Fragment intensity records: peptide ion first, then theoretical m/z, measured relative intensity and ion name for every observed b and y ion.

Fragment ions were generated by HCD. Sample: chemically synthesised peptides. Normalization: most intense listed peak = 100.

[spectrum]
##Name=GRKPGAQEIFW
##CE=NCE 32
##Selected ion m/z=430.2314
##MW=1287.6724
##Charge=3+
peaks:
    205.097 87 y1
    214.130 10 b2
    284.172 5 b6++
    342.225 6 b3
    348.201 18 b7++
    352.166 17 y2
    412.722 100 b8++
    469.264 45 b9++
    496.299 4 b5
    542.799 7 b10++
    567.336 11 b6
    695.395 13 b7
    824.437 39 b8
    937.521 10 b9

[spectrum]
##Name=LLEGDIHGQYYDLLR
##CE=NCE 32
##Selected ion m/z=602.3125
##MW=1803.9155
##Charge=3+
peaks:
    175.119 22 y1
    227.175 49 b2
    288.203 6 y2
    356.218 2 b3
    401.287 42 y3
    516.314 13 y4
    528.266 2 b5
    582.793 100 y9++
    639.336 31 y10++
    679.377 15 y5
    696.849 5 y11++
    725.360 37 y12++
    789.881 78 y13++
    842.441 23 y6
    846.423 34 y14++
    970.499 13 y7
    1027.521 97 y8
    1164.580 27 y9
    1277.664 2 y10
    1404.643 1 b12
    1449.712 1 y12

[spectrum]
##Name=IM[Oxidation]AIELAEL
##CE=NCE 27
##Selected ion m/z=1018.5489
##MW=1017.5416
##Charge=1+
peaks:
    261.127 19 b2
    332.164 61 b3
    445.248 47 b4
    574.291 100 b5
    687.375 51 b6
    758.412 58 b7
    887.454 48 b8

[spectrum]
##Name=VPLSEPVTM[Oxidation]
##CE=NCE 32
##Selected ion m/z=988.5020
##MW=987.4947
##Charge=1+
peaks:
    166.053 6 y1
    197.128 28 b2
    267.101 68 y2
    310.213 10 b3
    366.169 5 y3
    397.245 11 b4
    463.222 100 y4
    526.287 28 b5
    592.265 2 y5
    623.340 11 b6
    722.408 8 b7
    823.456 2 b8
    889.434 4 y8

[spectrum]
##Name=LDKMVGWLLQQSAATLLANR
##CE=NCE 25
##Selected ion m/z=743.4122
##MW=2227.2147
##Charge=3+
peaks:
    175.119 7 y1
    229.118 5 b2
    289.162 17 y2
    293.687 2 y5++
    357.213 6 b3
    360.199 50 y3
    379.730 2 y7++
    415.715 2 b7++
    458.764 3 y9++
    472.257 7 b8++
    473.283 61 y4
    488.254 9 b4
    522.793 11 y10++
    528.799 5 b9++
    586.367 41 y5
    586.823 23 y11++
    587.322 53 b5
    592.828 12 b10++
    643.365 14 y12++
    644.344 8 b6
    656.858 18 b11++
    687.415 76 y6
    699.907 20 y13++
    700.374 12 b12++
    735.892 12 b13++
    758.452 100 y7
    771.411 9 b14++
    792.946 3 y14++
    821.457 10 y15++
    821.935 13 b15++
    829.489 58 y8
    830.423 48 b7
    870.991 5 y16++
    878.477 7 b16++
    916.521 73 y9
    935.019 3 b17++
    936.512 2 y17++
    943.507 38 b8
    1000.559 2 y18++
    1027.559 7 b19++
    1044.580 47 y10
    1056.591 25 b9
    1058.073 1 y19++
    1172.638 17 y11
    1184.650 15 b10
    1285.722 5 y12
    1312.708 3 b11
    1470.777 2 b13